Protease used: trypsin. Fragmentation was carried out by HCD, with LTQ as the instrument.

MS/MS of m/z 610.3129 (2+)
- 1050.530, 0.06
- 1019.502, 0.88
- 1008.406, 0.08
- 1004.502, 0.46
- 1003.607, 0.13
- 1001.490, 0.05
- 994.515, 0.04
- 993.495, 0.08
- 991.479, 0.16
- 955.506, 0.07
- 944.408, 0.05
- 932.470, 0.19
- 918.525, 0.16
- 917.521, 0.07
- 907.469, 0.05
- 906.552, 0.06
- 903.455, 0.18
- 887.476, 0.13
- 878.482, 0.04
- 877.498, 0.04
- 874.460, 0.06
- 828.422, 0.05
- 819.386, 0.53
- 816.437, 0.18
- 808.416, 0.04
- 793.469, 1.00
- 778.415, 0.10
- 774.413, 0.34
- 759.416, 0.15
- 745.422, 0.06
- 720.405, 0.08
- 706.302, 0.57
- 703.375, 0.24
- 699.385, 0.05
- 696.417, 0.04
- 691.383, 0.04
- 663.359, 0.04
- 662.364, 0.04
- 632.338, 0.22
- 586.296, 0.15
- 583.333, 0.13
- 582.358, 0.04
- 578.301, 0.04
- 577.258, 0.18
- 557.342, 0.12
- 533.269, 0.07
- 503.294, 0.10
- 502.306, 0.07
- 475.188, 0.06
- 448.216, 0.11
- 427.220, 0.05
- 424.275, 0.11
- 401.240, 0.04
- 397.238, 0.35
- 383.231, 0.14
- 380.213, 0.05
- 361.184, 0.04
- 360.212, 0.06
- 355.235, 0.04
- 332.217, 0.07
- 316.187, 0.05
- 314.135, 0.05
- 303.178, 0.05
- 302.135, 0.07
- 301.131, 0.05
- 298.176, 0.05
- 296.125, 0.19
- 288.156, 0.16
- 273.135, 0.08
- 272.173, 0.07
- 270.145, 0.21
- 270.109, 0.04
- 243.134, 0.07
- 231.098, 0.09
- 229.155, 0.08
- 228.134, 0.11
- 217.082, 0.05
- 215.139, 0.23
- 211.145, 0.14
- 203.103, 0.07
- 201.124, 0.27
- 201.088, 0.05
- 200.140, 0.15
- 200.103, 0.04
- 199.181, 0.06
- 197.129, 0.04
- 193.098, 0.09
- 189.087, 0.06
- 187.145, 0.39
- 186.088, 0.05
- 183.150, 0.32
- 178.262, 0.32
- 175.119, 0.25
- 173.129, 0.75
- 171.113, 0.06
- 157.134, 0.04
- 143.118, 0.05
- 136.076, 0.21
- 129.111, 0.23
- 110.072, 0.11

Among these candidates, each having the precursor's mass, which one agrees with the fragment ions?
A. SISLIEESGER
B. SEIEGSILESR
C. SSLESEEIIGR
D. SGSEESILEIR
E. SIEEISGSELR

SISLIEESGER, candidate A.

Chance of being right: 99%
Labelled peaks: 173.129: a2, 175.119: y1, 201.124: b2, 270.145: b3-H2O, 288.156: b3, 361.184: y3, 383.231: b4-H2O, 401.240: b4, 448.216: y4, 577.258: y5, 706.302: y6, 819.386: y7, 932.470: y8, 1001.490: y9-H2O, 1019.502: y9
Another precursor seems to contribute: TLTEAAESLGAR, charge 2, m/z 609.82; its peaks: 215.139: b2, 303.178: y3, 316.187: b3, 503.294: y5, 632.338: y6, 703.375: y7, 774.413: y8, 903.455: y9, 1004.502: y10